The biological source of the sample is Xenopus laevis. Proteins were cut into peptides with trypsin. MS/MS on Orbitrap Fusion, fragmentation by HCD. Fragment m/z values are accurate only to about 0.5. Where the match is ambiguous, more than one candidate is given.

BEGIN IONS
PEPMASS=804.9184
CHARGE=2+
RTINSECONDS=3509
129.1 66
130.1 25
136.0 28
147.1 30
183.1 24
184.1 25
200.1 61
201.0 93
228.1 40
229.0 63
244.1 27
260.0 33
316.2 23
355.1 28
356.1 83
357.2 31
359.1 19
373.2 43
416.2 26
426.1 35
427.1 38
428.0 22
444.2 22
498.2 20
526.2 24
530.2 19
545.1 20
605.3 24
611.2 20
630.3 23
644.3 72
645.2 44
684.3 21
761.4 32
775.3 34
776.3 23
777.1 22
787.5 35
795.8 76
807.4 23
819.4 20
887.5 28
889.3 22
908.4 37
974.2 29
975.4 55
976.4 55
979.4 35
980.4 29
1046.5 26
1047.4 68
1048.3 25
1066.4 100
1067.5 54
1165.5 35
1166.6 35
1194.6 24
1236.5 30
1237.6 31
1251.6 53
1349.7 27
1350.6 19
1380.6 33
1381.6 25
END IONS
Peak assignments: y1 +K = 147.1 | y6 = 644.3 | y7 +Y = 807.4 | y8 +T = 908.4 | y9 +A = 979.4 | y10 +S = 1066.4 | y11 +V = 1165.5 | y12 +A = 1236.5 | y13 +L = 1349.7 | b2 +QM = 260.0 | b3 +L = 373.2 | b4 +A = 444.2 | b6 +VS = 630.3 | y1-18 = 129.1 | y2-18 = 200.1 | y5-17 = 530.2 | b3-18 = 355.1 | b3-17 = 356.1 | b4-18 = 426.1 | b4-17 = 427.1 | b5-17 = 526.2 | b7-17 = 684.3 | a4 = 416.2 | parent-18^2+ = 795.8 | Y immonium = 136.0 | y10 13C = 1067.5 | y13 13C = 1350.6
Interpretation: QMLAVSATYPESLAK - 99%
Modifications: none
Precursor mass error: -0.4 ppm
Matched intensity: 47%
Bonds covered: 9 of 14
Taxon: Xenopus laevis
Measured neutral mass: 1607.822 Da